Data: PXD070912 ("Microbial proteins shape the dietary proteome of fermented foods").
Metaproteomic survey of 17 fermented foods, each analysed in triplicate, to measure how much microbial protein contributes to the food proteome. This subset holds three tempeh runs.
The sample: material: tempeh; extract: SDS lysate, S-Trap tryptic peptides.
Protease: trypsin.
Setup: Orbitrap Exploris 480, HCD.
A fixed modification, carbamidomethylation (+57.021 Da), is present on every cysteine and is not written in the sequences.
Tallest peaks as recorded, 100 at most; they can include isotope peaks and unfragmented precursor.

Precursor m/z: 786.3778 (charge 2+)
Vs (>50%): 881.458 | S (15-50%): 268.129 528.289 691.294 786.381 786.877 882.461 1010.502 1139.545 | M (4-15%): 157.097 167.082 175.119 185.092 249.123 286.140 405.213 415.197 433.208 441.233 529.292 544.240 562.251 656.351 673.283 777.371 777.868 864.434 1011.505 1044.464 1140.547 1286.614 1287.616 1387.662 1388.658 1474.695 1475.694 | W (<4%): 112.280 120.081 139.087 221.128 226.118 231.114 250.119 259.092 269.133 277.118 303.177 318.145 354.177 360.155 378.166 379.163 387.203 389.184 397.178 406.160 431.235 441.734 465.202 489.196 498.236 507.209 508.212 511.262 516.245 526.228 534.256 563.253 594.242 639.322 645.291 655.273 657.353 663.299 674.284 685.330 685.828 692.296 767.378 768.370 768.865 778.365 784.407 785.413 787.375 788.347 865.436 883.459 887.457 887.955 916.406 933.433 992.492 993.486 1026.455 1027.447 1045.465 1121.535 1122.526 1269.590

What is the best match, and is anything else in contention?
PSTFEEPQQPQQR
Conf.: 99%
Runners-up: none

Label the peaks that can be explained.
175.119 = y1, 303.177 = y2, 431.235 = y3, 528.289 = y4, 656.351 = y5, 784.407 = y6, 881.458 = y7, 441.233 = y7(2+), 1010.502 = y8, 1139.545 = y9, 1286.614 = y10, 1387.662 = y11, 1474.695 = y12, 185.092 = b2, 286.140 = b3, 433.208 = b4, 562.251 = b5, 691.294 = b6, 788.347 = b7, 916.406 = b8, 1044.464 = b9, 511.262 = y4-NH3, 639.322 = y5-NH3, 767.378 = y6-NH3, 864.434 = y7-NH3, 992.492 = y8-H2O, 1121.535 = y9-H2O, 685.330 = y11-H2O(2+), 167.082 = b2-H2O, 268.129 = b3-H2O, 415.197 = b4-H2O, 544.240 = b5-H2O, 673.283 = b6-H2O, 1026.455 = b9-H2O, 157.097 = a2, 405.213 = a4, 534.256 = a5, 663.299 = a6, 777.371 = precursor-H2O(2+), 777.868 = precursor-NH3(2+), 786.381 = precursor(2+), 221.128 = internal-TF-CO, 226.118 = internal-PQ, 231.114 = internal-TF-H2O, 249.123 = internal-TF, 259.092 = internal-EE, 277.118 = internal-FE, 354.177 = internal-PQQ, 360.155 = internal-TFE-H2O, 378.166 = internal-TFE, 406.160 = internal-FEE, 465.202 = internal-STFE, 507.209 = internal-TFEE, 120.081 = imm. F, 269.133 = b3-H2O 13C, 441.734 = y7(2+) 13C, 508.212 = internal-TFEE 13C, 529.292 = y4 13C, 563.253 = b5 13C, 657.353 = y5 13C, 674.284 = b6-H2O 13C, 685.828 = y11-H2O(2+) 13C, 692.296 = b6 13C, 778.365 = precursor-NH3(2+) 13C, 785.413 = y6 13C, 786.877 = precursor(2+) 13C, 787.375 = precursor(2+) 13C2, 865.436 = y7-NH3 13C, 882.461 = y7 13C, 883.459 = y7 13C2, 1011.505 = y8 13C, 1045.465 = b9 13C, 1140.547 = y9 13C, 1287.616 = y10 13C, 1388.658 = y11 13C, 1475.694 = y12 13C

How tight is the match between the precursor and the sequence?
Expected m/z 786.3761; deviation +2.2 ppm.

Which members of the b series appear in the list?
b2, b3, b4, b5, b6, b7, b8 and b9.